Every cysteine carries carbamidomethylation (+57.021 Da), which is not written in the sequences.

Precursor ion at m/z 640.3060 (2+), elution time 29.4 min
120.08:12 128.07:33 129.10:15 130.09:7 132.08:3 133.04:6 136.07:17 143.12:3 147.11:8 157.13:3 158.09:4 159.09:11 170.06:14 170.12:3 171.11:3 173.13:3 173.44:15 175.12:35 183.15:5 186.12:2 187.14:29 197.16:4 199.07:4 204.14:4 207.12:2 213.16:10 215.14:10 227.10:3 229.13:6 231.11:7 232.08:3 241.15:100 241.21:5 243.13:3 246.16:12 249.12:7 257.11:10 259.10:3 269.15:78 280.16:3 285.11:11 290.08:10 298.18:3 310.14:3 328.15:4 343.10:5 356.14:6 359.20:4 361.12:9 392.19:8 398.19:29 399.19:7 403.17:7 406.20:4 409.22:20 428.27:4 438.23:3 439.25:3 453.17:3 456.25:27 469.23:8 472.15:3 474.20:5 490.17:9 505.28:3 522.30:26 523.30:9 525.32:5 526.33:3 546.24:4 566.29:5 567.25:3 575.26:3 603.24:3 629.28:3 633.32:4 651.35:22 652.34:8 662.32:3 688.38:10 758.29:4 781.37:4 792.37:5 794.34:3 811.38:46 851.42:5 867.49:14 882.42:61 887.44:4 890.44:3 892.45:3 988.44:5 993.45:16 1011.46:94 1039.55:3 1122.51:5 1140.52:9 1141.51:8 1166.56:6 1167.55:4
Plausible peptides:
1. (+26.02)-IEEACEIYAR (high)
Mods: an acetaldehyde adduct on the N-terminus
Share of listed intensity explained: 59%
Cleavages seen: 9 of 9
Precursor neutral mass: 1278.597 Da
Annotation:
* 175.12 = y1
* 246.16 = y2
* 409.22 = y3
* 522.30 = y4
* 651.35 = y5
* 811.38 = y6
* 406.20 = y6²⁺
* 882.42 = y7
* 1011.46 = y8
* 1140.52 = y9
* 269.15 = b2
* 398.19 = b3
* 469.23 = b4
* 158.09 = y1-NH3
* 229.13 = y2-NH3
* 392.19 = y3-NH3
* 505.28 = y4-NH3
* 794.34 = y6-NH3
* 993.45 = y8-H2O
* 1122.51 = y9-H2O
* 241.15 = a2
* 232.08 = int. AC
* 290.08 = int. CE
* 361.12 = int. EAC
* 403.17 = int. CEI
* 474.20 = int. ACEI
* 490.17 = int. EEAC
* 133.04 = Imm-C(cam)
* 136.07 = Imm-Y

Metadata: The sample derives from Mus musculus. Recorded for this sample: material: cerebral cortex; treatment: naive (no nerve injury); fraction: 5. Cleaved with trypsin. Recorded with HCD fragmentation (instrument: Orbitrap Fusion).